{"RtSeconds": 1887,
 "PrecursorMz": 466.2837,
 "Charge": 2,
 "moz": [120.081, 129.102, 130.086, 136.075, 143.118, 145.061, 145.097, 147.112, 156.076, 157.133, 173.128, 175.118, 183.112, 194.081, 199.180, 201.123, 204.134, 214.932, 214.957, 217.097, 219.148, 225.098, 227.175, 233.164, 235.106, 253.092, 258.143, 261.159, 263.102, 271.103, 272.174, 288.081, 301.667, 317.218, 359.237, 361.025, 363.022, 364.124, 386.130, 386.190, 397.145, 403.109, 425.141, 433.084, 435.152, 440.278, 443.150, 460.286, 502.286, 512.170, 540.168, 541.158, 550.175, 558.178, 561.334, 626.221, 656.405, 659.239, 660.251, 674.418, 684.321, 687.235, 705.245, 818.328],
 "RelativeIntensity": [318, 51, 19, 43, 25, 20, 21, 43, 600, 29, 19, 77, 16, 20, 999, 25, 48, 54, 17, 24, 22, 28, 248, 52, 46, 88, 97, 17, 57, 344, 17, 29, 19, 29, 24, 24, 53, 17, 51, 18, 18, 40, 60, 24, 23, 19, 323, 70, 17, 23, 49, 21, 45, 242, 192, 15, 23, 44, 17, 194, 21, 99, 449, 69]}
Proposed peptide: SGILTTALR
Confidence in the match: 90%
Calculated mass: 930.5498 Da; Precursor error: +3.2 ppm; Explained intensity: 12%; Backbone bonds with an ion: 6 of 8; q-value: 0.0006; From protein: Protein-glutamine gamma-glutamyltransferase 4 (Tgm4, Q8BZH1); Location: 259-267; Organism: Mus musculus; Precursor neutral mass: 930.553 Da; Cleavage: one end was not made by the enzyme; Residues whose order the peaks leave open: S1-G2, A7-L8
Ion assignments:
| m/z | ion |
|---|---|
| 145.061 | b2 |
| 175.118 | y1 |
| 258.143 | b3 |
| 359.237 | y3 |
| 460.286 | y4 |
| 561.334 | y5 |
| 656.405 | y6-H2O |
| 674.418 | y6 |

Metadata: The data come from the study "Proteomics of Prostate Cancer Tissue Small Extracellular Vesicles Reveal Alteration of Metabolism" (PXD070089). The specimen is from Mus musculus. sEVs isolated by ultracentrifugation with an iodixanol cushion; urea lysis, reduction and alkylation, acetone precipitation, trypsin digestion, C18 desalting; label-free LC-MS/MS on a Q Exactive HF. The sample: material: prostate tissue small extracellular vesicles; extract: ultracentrifugation with iodixanol density cushion. Enzyme: trypsin. Which instrument and fragmentation? Q Exactive HF and HCD.